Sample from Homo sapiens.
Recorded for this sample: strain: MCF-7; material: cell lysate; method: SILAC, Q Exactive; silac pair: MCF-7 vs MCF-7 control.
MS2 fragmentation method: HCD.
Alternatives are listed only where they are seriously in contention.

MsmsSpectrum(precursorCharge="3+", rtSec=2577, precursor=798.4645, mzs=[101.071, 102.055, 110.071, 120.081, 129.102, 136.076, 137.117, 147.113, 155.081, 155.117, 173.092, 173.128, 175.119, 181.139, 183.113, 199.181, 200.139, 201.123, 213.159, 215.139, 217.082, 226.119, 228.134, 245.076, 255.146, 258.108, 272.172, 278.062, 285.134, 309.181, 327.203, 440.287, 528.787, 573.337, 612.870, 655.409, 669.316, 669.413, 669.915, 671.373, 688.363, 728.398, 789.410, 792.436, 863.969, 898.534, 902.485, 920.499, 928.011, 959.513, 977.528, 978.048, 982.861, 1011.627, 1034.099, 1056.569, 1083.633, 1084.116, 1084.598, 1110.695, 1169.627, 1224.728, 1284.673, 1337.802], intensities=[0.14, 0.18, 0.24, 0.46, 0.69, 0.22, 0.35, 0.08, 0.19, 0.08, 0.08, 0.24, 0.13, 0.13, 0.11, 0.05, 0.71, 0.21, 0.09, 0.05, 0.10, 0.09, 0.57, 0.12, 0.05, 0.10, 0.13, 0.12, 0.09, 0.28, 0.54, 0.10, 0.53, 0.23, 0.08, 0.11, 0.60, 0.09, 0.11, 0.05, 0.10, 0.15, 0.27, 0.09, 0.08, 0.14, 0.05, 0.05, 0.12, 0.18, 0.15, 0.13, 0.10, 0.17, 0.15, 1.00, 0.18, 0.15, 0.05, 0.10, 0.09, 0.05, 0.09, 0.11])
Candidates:
#1 NLVIVKKGEKDIPGLTDTTVPR (99%)
Modifications: none; Elemental formula: C106H185N29O33; Calculated monoisotopic mass: 2392.3690 Da; Mass error: +1.1 ppm; Matched intensity: 56%; Bonds covered: 15 of 21; Source protein: Small ribosomal subunit protein eS6 (RPS6, P62753); Residues: 110-131; Protein's organism: Homo sapiens; Neutral mass: 2392.372 Da
Assignments: 102.055: imm E, 155.081: PG internal, 173.128: TV-28 internal, 175.119: y1, 183.113: TV-18 internal, 200.139: a2, 201.123: TV internal, 213.159: LV internal, 215.139: LT internal, 217.082: TD internal, 228.134: b2, 255.146: y2-17, 272.172: y2, 327.203: b3, 440.287: b4, 528.787: y10^2+, 573.337: y5, 612.870: b11^2+, 669.413: b12^2+, 669.915: b12^2+ M+1, 688.363: y6, 789.410: y7, 863.969: y16^2+, 902.485: y8, 928.011: y17^2+, 959.513: y9, 1034.099: y19^2+, 1056.569: y10, 1083.633: y20^2+, 1224.728: b11, 1284.673: y12, 1337.802: b12